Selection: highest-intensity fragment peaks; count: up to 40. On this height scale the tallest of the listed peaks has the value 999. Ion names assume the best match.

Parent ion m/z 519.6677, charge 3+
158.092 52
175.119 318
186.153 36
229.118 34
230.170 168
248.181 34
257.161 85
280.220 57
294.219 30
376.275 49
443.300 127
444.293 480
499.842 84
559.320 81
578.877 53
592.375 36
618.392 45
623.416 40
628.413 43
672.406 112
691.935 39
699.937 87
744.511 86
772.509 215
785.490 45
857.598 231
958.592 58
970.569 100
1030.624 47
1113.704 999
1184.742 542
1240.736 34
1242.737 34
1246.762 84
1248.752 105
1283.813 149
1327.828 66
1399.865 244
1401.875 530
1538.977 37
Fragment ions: {"y1-NH3": 158.09, "y1": 175.12, "int LD": 229.12, "cleaved tag": 230.17, "y2-NH3": 257.16, "b1^2": 294.22, "b4^2": 443.30, "y4": 444.29, "b5^2": 499.84, "y5": 559.32, "y6": 672.41, "a3": 744.51, "b3": 772.51, "y7": 785.49, "y9": 970.57, "b6": 1113.70, "b7": 1184.74, "b8": 1283.81}
Best hit: [+229.1629]-K[+229.1629]GQILDAVVR, probability 0.99
PTMs: a TMT 6/10/11-plex tag on the N-terminus and a TMT 6/10/11-plex tag on K1; Chemical formula: C64[13C]8H127N17[15N]2O18; Calculated monoisotopic mass: 1555.9816 Da; Precursor mass error: -0.2 ppm; Share of listed intensity explained: 65%; Cleavages seen: 8 of 9; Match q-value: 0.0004; Precursor neutral mass: 1555.981 Da; Order taken from the database: G2-Q3

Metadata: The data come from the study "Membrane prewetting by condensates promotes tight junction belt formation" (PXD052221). The origin of the sample is Canis lupus familiaris. Experimental condition: strain: MDCK-II. Cleavage enzyme: trypsin. The instrument was Orbitrap Fusion Lumos.